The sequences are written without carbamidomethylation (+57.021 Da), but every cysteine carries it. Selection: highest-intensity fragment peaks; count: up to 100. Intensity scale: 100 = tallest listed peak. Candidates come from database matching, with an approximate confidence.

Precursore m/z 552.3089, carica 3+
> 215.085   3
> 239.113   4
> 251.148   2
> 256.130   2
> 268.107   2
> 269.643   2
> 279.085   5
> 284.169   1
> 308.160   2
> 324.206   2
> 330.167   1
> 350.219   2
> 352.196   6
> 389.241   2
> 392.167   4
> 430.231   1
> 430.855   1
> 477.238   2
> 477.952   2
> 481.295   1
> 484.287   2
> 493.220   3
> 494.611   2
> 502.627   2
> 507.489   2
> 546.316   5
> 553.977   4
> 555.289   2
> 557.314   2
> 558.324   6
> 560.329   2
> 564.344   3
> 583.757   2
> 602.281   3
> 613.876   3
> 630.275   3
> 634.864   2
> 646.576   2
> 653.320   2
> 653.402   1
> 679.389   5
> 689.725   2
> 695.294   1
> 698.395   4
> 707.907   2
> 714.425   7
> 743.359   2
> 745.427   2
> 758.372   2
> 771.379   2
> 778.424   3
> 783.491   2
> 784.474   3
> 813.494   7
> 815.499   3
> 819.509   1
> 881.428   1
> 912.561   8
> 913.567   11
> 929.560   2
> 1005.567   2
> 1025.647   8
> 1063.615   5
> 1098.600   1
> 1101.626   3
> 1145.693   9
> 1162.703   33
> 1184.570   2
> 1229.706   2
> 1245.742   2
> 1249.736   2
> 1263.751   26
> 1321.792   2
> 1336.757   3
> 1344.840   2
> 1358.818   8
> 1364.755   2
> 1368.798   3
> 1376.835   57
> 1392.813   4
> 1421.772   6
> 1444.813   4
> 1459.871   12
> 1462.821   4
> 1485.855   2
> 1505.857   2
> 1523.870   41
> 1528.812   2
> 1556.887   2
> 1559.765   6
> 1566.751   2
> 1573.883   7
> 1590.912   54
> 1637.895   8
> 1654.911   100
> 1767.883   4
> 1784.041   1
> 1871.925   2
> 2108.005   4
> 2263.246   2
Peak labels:
  215.09 b(2)-CH4SO
  279.09 b(2)
  350.22 HLV internal
  352.20 LTH internal
  392.17 b(3)
  558.32 y(6)
  602.28 a(5)
  630.28 b(5)
  714.43 y(7)
  743.36 b(6)
  778.42 b(7)-CH4SO
  813.49 y(8)
  912.56 y(9)
  1025.65 y(10)
  1162.70 y(11)
  1245.74 y(12)-H2O
  1263.75 y(12)
  1336.76 a(12)
  1358.82 y(13)-H2O
  1364.76 b(12)
  1376.84 y(13)
  1421.77 b(13)
  1444.81 b(14)-CH4SO
  1459.87 y(14)-CH4SO
  1505.86 y(14)-H2O
  1523.87 y(14)
  1654.91 precursor
Interpretation: MM(+15.99)LTHLVVRPGLGSK
Probability: 0.60
Other possibilities: M(+15.99)MLTHLVVRPGLGSK (0.40)

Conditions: This one is from Mus musculus. Experimental condition: treatment: proximity-dependent biotinylation of Lima1 interactors; extract: anti-biotin antibody enrichment of biotinylated peptides. enzyme=trypsin. Acquired on timsTOF Pro. Peaks come from MaxQuant's processed lists, in which most multiply charged fragments are given as 1+.